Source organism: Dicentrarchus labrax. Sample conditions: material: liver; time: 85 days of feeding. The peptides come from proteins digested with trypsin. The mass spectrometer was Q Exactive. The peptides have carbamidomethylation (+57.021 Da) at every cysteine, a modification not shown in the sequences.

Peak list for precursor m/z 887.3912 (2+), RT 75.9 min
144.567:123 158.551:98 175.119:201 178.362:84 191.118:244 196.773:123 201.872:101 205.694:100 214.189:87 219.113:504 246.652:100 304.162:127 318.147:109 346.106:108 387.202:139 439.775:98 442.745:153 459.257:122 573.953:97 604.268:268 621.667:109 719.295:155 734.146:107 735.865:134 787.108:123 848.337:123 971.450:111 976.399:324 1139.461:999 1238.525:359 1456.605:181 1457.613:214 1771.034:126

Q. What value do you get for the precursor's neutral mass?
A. 1772.768 Da, from (m/z − 1.00728) × 2.

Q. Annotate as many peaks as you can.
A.
mz,ion
1139.461,y9+
219.113,b2+
1238.525,y10+
976.399,y8+
604.268,y5+
191.118,a2+
1457.613,y12+ isotope
175.119,y1+
1456.605,y12+
719.295,y6+
387.202,b4-H2O+
304.162,y2+
848.337,y7+
318.147,internal VSM

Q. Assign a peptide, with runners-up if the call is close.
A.
#1 AFVSMVYQEDNGEER 99%

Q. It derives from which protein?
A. Structural maintenance of chromosomes protein (A0A8C4HSG1), residues 78 to 92 (shared; other genes: 8).

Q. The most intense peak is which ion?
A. The annotation at m/z 1139.461 is y9+, which stands for the last 9 residues (YQEDNGEER), charge 1+.

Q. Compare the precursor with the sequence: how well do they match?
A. The theoretical value, m/z 887.3911, yields a relative error of +0.2 ppm.

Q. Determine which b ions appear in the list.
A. b2.